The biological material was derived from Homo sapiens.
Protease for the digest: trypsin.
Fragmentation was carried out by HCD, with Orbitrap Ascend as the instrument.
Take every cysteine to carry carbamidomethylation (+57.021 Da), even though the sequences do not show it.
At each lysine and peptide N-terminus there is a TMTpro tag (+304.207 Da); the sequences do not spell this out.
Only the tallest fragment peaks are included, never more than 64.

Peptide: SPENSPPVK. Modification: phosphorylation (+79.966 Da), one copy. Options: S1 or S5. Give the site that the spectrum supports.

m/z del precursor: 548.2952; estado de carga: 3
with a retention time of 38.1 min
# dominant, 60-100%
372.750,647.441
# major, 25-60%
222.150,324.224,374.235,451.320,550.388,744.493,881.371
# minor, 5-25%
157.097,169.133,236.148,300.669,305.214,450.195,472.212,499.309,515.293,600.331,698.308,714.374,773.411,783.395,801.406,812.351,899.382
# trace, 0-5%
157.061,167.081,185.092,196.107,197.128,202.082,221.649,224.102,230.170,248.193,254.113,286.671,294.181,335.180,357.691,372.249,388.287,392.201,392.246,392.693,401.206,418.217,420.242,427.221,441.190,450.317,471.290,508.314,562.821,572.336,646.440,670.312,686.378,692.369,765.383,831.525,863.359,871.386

With the modification at S1, the peptide reads S(ph)PENSPPVK. b1 at 472.212, b3 at 698.308 and b4 at 812.351 can be explained by S1 but not by S5.

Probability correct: 0.99
Fragment matches: 157.097 is int(SP-CO), 167.081 is int(SP-H2O), 169.133 is int(PV-CO), 185.092 is int(SP), 197.128 is int(PV), 202.082 is int(NS), 294.181 is int(PPV), 305.214 is intact tag, 324.224 is y3++, 372.750 is y4++, 451.320 is y1, 471.290 is b2-H3PO4, 472.212 is b1, 550.388 is y2, 600.331 is b3-H3PO4, 647.441 is y3, 670.312 is a3, 698.308 is b3, 714.374 is b4-H3PO4, 744.493 is y4, 801.406 is b5-H3PO4, 812.351 is b4, 831.525 is y5, 871.386 is a5, 881.371 is b5-H2O, 899.382 is b5